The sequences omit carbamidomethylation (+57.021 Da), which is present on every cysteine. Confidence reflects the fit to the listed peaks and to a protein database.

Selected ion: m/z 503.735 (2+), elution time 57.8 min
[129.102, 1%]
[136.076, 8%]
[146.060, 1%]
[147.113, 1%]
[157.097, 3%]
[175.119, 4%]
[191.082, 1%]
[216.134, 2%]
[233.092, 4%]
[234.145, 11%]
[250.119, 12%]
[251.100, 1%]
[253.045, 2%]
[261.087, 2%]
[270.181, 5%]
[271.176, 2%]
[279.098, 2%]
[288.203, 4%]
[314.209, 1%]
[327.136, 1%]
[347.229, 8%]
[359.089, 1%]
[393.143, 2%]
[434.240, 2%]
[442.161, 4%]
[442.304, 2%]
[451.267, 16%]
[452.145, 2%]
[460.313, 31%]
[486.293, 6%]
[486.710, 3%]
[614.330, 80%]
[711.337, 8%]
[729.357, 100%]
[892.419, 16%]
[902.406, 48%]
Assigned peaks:
y1 175.119
y2 288.203
y3 451.267
y4 614.330
y5 729.357
y6 892.419
b3 393.143
y2-NH3 271.176
y3-NH3 434.240
b2-NH3 261.087
a2 250.119
int(YD-CO) 251.100
int(YD) 279.098
int(YY) 327.136
int(YDY) 442.161
immonium Y 136.076
Hits: {"NYDYYIR": 0.99}
Calculated mass: 1005.4556 Da; Intensity explained: 65%; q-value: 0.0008; Source protein: Dermatopontin (DPT, Q07507); Protein's organism: Homo sapiens; Observed mass: 1005.455 Da; Termini: one end was not made by the enzyme; Residues whose order the peaks leave open: none

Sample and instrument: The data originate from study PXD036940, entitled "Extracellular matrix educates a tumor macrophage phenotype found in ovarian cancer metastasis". organism=Homo sapiens. Decellularized tissue sections; ECM enriched, solubilized in 8 M urea, reduced, alkylated, Lys-C and trypsin digested; label-free nanoUPLC-MS/MS (Orbitrap), Mascot search. Conditions of this sample: clinical group: ovarian cancer metastasis; extract: ECM enrichment, urea solubilization, trypsin digest. Digestion of the proteins employed trypsin. The measurements were made on Q Exactive.